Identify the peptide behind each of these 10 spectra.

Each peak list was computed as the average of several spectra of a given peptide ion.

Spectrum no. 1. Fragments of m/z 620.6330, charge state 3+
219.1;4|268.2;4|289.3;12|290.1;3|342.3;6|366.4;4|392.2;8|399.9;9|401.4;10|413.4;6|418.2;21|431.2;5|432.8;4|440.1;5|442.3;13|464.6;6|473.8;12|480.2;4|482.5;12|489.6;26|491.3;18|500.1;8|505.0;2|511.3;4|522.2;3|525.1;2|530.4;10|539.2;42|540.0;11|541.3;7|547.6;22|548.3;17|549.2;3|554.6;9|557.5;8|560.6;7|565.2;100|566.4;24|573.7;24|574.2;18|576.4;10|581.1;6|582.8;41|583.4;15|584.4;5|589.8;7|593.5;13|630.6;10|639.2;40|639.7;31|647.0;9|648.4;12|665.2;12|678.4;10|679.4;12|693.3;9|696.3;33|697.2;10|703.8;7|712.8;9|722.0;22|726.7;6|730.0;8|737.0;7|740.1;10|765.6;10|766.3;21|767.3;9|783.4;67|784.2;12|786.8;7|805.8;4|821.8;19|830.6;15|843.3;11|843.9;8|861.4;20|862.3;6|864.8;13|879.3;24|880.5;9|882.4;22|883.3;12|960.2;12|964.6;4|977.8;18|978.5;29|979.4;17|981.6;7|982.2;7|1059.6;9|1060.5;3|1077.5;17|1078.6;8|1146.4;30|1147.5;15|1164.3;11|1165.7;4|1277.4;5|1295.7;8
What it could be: {"LSYDGETIVVSMFENR": 0.99}
PTMs: none
Monoisotopic mass: 1858.8771 Da
Interpreted peaks: 392.2 = y6^2, 418.2 = y3, 431.2 = b8-H2O^2, 440.1 = b8^2, 491.3 = y8^2, 530.4 = b10-H2O^2, 539.2 = b10^2, 565.2 = y4, 582.8 = b11^2, 639.2 = b12-H2O^2, 648.4 = b12^2, 665.2 = b6, 696.3 = y5, 697.2 = y5+i, 712.8 = b13-H2O^2, 722.0 = b13^2, 766.3 = b7, 767.3 = b7+i, 783.4 = y6, 830.6 = y14^2, 843.3 = b15^2, 861.4 = b8-H2O, 862.3 = b8-H2O+i, 879.3 = b8, 882.4 = y7, 883.3 = y7+i, 978.5 = b9, 979.4 = b9+i, 981.6 = y8, 1077.5 = b10, 1078.6 = b10+i, 1295.7 = b12

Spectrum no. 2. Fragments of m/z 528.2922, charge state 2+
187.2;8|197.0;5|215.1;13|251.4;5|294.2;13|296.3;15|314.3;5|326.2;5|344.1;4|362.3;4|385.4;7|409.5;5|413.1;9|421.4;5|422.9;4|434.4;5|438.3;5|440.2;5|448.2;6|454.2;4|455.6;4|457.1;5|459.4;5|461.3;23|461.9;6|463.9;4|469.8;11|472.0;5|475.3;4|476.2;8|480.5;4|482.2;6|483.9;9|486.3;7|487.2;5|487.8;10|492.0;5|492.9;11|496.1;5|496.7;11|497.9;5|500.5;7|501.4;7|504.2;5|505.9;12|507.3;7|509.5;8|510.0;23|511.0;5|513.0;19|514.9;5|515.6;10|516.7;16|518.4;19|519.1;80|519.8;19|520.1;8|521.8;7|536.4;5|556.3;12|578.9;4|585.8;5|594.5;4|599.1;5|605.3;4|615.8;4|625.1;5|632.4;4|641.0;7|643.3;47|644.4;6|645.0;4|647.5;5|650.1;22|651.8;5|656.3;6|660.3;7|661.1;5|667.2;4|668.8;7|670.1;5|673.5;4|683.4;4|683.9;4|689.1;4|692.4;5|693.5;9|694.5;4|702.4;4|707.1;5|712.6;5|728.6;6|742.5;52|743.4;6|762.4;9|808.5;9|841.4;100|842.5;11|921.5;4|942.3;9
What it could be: {"ITVVSFDFK": 0.99}
PTMs: none
Monoisotopic mass: 1054.5699 Da
Interpreted peaks: 187.2 = a2, 215.1 = b2, 294.2 = y2, 296.3 = b3-H2O, 519.1 = parent-H2O^2, 556.3 = y4, 643.3 = y5, 644.4 = y5+i, 742.5 = y6, 743.4 = y6+i, 762.4 = b7, 841.4 = y7, 842.5 = y7+i

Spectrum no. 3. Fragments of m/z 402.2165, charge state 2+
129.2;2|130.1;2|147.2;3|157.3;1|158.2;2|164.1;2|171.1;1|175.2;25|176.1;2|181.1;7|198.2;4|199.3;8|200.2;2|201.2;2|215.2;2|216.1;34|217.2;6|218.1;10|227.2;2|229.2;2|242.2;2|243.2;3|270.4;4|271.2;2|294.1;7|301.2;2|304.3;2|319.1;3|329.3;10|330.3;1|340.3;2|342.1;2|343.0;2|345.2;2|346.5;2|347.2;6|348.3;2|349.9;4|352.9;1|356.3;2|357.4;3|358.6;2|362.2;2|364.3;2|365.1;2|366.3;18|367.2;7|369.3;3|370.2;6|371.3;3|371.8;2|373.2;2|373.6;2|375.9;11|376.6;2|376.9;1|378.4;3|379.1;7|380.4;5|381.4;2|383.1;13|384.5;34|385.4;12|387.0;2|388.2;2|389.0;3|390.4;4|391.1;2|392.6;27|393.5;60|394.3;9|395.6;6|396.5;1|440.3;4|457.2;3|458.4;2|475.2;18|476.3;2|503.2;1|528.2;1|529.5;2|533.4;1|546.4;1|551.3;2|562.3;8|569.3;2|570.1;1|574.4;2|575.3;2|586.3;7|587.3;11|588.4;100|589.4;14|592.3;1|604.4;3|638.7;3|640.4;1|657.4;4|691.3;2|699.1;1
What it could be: {"SQLQEAK": 0.99}
PTMs: none
Monoisotopic mass: 802.4185 Da
Interpreted peaks: 147.2 = y1, 198.2 = b2-H2O, 216.1 = b2, 218.1 = y2, 301.2 = a3, 329.3 = b3, 347.2 = y3, 393.5 = parent-H2O^2, 440.3 = b4-NH3, 475.2 = y4, 476.3 = y4+i, 569.3 = b5-NH3, 586.3 = b5, 588.4 = y5, 589.4 = y5+i, 657.4 = b6

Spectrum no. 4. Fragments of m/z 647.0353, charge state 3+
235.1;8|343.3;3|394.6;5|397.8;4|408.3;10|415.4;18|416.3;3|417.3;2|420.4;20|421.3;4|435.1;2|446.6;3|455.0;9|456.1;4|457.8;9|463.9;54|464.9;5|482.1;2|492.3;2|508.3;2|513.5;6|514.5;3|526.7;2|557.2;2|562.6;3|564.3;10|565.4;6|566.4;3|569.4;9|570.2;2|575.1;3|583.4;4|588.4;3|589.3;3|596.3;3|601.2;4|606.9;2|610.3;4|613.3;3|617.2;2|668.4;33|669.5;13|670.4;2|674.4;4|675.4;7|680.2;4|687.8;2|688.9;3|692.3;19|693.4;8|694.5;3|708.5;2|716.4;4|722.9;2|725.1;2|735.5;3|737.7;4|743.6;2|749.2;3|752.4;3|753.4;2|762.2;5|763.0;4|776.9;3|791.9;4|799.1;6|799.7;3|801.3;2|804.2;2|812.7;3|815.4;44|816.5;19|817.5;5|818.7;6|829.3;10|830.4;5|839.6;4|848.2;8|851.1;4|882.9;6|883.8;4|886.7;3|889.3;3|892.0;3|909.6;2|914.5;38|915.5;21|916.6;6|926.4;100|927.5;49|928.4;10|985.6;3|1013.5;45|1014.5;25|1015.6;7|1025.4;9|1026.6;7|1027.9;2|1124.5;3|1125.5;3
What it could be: {"RADILVFVVPHQFIER": 0.99}
PTMs: none
Monoisotopic mass: 1938.0840 Da
Interpreted peaks: 408.3 = b7^2, 415.4 = y6^2, 457.8 = b8^2 or y11^3, 463.9 = y7^2, 564.3 = y4, 569.4 = b5, 668.4 = b6, 669.5 = b6+i, 692.3 = y5, 693.4 = y5+i, 815.4 = b7, 816.5 = b7+i, 829.3 = y6, 830.4 = y6+i, 914.5 = b8, 915.5 = b8+i, 926.4 = y7, 927.5 = y7+i, 1013.5 = b9, 1014.5 = b9+i, 1025.4 = y8, 1026.6 = y8+i, 1124.5 = y9, 1125.5 = y9+i

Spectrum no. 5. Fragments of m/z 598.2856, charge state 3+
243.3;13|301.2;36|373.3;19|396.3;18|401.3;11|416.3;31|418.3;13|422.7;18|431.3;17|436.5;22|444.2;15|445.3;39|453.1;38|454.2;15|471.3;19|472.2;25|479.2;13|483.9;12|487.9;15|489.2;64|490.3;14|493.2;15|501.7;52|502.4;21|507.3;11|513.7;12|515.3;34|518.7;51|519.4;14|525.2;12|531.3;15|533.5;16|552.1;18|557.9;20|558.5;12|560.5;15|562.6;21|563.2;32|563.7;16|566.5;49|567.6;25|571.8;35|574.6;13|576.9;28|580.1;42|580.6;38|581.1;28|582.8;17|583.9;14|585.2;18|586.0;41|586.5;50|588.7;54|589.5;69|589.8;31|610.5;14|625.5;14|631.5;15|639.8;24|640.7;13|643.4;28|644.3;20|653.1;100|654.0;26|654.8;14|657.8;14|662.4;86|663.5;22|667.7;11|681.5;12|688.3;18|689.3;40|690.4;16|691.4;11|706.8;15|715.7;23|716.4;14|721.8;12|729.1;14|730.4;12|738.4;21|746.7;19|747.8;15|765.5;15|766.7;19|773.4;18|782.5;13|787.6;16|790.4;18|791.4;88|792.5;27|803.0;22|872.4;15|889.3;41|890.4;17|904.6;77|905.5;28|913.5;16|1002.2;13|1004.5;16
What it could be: {"STDNAPM[Oxidation]GVLEFVDGPK": 0.99}
PTMs: oxidation on M7
Monoisotopic mass: 1791.8349 Da
Interpreted peaks: 301.2 = y3, 416.3 = y4, 418.3 = b4, 445.3 = b9^2, 453.1 = y8^2, 489.2 = b5, 490.3 = b5+i, 501.7 = b10^2, 515.3 = y5, 566.5 = b11^2, 639.8 = b12^2, 653.1 = y12^2, 662.4 = y6, 663.5 = y6+i, 688.3 = y13^2, 689.3 = b13^2, 790.4 = b8, 791.4 = y7, 792.5 = y7+i, 803.0 = y15^2, 889.3 = b9, 890.4 = b9+i, 904.6 = y8, 905.5 = y8+i

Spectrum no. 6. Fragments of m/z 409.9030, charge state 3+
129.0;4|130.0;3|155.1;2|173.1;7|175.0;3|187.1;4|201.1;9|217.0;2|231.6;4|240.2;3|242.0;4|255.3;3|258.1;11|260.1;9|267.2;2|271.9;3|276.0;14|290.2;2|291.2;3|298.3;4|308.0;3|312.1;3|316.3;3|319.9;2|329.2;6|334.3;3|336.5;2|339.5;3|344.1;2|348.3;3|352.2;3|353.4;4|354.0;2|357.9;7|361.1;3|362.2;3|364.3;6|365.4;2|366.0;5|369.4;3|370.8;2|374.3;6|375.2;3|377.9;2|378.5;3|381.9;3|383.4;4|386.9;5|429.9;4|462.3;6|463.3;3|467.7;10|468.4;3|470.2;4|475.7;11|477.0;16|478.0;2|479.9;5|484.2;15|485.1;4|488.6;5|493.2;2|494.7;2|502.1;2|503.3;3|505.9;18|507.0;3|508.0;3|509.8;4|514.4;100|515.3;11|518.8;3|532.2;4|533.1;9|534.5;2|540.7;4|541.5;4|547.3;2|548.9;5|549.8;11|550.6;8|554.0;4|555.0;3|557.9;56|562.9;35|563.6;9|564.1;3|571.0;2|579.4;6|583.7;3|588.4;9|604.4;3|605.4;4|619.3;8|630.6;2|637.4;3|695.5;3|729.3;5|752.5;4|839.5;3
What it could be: {"LSGLKPVAADEK": 0.99}
PTMs: none
Monoisotopic mass: 1226.6871 Da
Interpreted peaks: 201.1 = b2, 258.1 = b3, 276.0 = y2, 467.7 = b10-H2O^2, 477.0 = b10^2 or y9-H2O^2, 514.4 = y10^2, 533.1 = y5, 557.9 = y11^2, 695.5 = b7, 729.3 = y7

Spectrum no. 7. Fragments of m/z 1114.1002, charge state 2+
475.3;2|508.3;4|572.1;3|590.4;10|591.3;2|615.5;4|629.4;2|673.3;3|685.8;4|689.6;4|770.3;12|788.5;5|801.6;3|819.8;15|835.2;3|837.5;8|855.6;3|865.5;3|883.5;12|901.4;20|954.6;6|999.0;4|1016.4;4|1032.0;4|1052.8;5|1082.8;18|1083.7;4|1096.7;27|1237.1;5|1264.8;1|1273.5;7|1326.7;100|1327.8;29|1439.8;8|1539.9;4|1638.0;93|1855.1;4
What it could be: {"M[Oxidation]VDDIPTLPFQPIEIELLK": 0.90}
PTMs: oxidation on M1
Monoisotopic mass: 2226.1858 Da
Interpreted peaks: 572.1 = b5-H2O, 590.4 = b5, 591.3 = b5+i, 615.5 = y5, 770.3 = b7-H2O, 788.5 = b7, 819.8 = y14^2, 883.5 = b8-H2O, 901.4 = b8, 954.6 = y8, 1082.8 = y9, 1083.7 = y9+i, 1273.5 = b11, 1326.7 = y11, 1327.8 = y11+i, 1439.8 = y12, 1638.0 = y14, 1855.1 = b16

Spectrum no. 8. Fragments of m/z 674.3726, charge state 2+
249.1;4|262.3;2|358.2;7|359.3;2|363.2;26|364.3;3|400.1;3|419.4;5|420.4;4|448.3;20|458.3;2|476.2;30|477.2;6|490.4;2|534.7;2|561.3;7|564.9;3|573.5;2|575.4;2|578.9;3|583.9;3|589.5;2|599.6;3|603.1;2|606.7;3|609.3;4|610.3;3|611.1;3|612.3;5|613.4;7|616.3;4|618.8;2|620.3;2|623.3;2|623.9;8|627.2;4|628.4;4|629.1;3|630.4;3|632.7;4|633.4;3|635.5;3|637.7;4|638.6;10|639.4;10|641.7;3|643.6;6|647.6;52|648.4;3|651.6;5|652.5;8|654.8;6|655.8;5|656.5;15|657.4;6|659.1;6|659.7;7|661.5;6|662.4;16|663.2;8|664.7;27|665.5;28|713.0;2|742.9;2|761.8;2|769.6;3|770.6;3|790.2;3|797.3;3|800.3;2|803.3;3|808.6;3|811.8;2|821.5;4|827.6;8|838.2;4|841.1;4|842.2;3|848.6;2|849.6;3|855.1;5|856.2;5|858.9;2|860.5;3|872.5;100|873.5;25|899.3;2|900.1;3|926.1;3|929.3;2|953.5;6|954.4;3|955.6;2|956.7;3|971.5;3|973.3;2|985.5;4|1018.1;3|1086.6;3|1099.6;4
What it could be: {"Q[Gln->pyro-Glu]HNLPITSLVSR": 0.98}
PTMs: cyclisation to pyroglutamate on Q1
Monoisotopic mass: 1346.7306 Da
Interpreted peaks: 249.1 = b2, 363.2 = b3, 364.3 = b3+i, 448.3 = a4, 476.2 = b4, 477.2 = b4+i, 561.3 = y5, 662.4 = y6, 665.5 = parent-H2O^2, 872.5 = y8, 873.5 = y8+i, 985.5 = y9, 1086.6 = b10, 1099.6 = y10

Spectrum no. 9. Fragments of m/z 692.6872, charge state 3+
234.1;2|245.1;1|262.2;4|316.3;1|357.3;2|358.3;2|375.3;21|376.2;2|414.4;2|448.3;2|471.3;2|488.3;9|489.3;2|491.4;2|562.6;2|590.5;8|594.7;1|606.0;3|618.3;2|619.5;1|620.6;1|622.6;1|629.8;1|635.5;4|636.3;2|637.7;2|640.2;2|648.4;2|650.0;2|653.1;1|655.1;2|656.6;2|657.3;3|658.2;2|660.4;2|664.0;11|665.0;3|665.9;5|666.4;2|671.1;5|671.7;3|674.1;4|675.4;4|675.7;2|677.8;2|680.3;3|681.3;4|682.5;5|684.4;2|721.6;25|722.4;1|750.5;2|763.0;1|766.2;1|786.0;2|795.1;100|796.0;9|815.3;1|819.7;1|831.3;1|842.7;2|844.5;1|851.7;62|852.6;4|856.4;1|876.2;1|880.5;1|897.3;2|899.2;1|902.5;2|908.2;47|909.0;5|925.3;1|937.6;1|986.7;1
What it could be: {"NFLLFDM[Oxidation]PTHPIADTSIK": 0.99}
PTMs: oxidation on M7
Monoisotopic mass: 2075.0398 Da
Interpreted peaks: 234.1 = a2, 262.2 = b2, 357.3 = b3-H2O, 375.3 = b3, 376.2 = b3+i, 471.3 = b4-NH3, 488.3 = b4, 489.3 = b4+i, 590.5 = y11^2, 635.5 = b5, 664.0 = y12^2, 721.6 = y13^2, 795.1 = y14^2, 851.7 = y15^2, 908.2 = y16^2

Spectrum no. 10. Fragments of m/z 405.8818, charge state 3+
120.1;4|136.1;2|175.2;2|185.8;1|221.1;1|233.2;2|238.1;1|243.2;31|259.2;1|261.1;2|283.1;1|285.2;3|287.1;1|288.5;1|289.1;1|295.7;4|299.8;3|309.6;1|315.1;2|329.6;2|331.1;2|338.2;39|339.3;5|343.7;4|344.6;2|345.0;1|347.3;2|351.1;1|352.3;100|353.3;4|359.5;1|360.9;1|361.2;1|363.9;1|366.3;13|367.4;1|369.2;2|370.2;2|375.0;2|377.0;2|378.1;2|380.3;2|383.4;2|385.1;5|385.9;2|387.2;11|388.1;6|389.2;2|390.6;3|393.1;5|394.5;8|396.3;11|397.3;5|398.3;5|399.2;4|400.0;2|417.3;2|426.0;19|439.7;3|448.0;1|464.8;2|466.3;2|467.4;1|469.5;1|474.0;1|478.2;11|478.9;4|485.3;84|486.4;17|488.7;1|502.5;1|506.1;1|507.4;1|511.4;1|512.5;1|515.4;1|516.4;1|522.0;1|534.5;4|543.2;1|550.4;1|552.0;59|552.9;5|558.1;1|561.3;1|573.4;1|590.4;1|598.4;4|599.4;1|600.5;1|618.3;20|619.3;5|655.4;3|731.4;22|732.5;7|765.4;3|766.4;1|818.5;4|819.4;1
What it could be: {"LFHYGIFYR": 0.99}
PTMs: none
Monoisotopic mass: 1214.6237 Da
Interpreted peaks: 120.1 = imm F, 175.2 = y1, 233.2 = a2, 243.2 = b2-H2O or y3^2, 299.8 = y4^2, 338.2 = y2, 366.3 = b6^2, 370.2 = a3, 439.7 = b7^2, 478.2 = y7^2, 485.3 = y3, 486.4 = y3+i, 552.0 = y8^2, 598.4 = y4, 599.4 = y4+i, 618.3 = b5, 619.3 = b5+i, 655.4 = y5, 731.4 = b6, 732.5 = b6+i, 818.5 = y6, 819.4 = y6+i

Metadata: Organism of origin: Schizosaccharomyces pombe. Fragmentation was done with CID. Expect fragment mass errors of up to 0.5 m/z.